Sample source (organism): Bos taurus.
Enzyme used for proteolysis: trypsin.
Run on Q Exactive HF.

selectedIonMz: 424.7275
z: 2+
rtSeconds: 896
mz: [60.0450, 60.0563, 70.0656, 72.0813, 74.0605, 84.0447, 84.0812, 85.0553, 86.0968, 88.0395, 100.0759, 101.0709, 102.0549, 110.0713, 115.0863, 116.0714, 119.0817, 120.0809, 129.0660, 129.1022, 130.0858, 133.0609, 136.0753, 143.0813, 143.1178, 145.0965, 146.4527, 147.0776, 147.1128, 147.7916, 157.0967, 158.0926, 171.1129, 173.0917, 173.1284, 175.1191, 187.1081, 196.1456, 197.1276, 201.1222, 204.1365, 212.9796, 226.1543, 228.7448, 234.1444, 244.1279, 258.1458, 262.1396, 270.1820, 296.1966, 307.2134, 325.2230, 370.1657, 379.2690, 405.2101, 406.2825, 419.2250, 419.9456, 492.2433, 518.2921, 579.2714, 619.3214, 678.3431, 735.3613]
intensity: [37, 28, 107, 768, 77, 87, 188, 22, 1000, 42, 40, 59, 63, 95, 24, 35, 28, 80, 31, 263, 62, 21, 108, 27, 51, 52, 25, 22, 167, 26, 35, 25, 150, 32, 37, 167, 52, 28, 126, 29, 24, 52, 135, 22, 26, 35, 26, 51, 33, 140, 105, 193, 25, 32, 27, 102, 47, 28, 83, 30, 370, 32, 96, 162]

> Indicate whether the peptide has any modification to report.
Negative.

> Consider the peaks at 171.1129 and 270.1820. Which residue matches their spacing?
The separation is 99.0691, consistent with valine (V) at residue mass 99.0684.

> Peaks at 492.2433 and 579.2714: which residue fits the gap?
Gap: 87.0281 | Match: serine (S) | Residue mass: 87.0320

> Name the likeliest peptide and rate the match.
LGVSSTER 0.99

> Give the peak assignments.
86.10 (immonium L/I) | 72.08 (immonium V) | 579.27 (y5) | 129.10 (int(GV-CO)) | 175.12 (y1) | 735.36 (y7) | 171.11 (b2) | 678.34 (y6) | 84.04 (immonium E-H2O) | 492.24 (y4) | 74.06 (immonium T) | 102.05 (immonium E) | 187.11 (int(VS)) | 143.12 (a2) | 60.05 (immonium S) | 157.10 (int(GV)) | 244.13 (int(GVS)) | 270.18 (b3) | 405.21 (y3) | 158.09 (y1-NH3)

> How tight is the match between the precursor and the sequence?
From the calculated m/z, 424.7272, an error of +0.6 ppm follows.

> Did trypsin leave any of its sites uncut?
No missed cleavages.

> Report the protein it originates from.
Methionine--tRNA ligase, mitochondrial (MARS2, A6H7E1), residues 539 to 546.